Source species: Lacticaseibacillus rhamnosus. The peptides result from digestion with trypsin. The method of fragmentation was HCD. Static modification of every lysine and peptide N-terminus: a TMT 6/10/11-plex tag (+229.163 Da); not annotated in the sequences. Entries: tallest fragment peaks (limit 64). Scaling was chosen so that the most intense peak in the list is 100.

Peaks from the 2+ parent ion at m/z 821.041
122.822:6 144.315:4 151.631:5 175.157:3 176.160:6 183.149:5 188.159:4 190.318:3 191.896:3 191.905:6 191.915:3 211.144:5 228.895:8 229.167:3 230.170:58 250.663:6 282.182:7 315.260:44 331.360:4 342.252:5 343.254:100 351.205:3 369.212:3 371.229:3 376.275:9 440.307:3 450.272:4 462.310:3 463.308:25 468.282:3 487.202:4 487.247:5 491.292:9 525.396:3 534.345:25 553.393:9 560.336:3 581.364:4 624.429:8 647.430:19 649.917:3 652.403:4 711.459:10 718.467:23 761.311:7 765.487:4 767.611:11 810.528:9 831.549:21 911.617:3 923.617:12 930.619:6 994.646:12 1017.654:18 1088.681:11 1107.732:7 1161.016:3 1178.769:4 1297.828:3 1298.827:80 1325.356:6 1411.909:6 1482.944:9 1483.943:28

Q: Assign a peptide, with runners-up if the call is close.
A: LPIASVLALASK (0.99)

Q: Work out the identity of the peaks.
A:
376.275: y1
463.308: y2
534.345: y3
647.430: y4
718.467: y5
831.549: y6
930.619: y7
1017.654: y8
1088.681: y9
1298.827: y11
649.917: y11++
343.254: b1
440.307: b2
553.393: b3
624.429: b4
711.459: b5
810.528: b6
923.617: b7
994.646: b8
1107.732: b9
1178.769: b10
315.260: a1
525.396: a3
183.149: PI-CO internal
211.144: PI internal
282.182: PIA internal
369.212: PIAS internal
371.229: IASV internal
468.282: PIASV internal
581.364: PIASVL internal
230.170: cleaved tag

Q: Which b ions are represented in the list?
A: b1, b2, b3, b4, b5, b6, b7, b8, b9 and b10.

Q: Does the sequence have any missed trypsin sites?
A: Zero missed sites.

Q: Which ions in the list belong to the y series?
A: y1, y2, y3, y4, y5, y6, y7, y8, y9 and y11.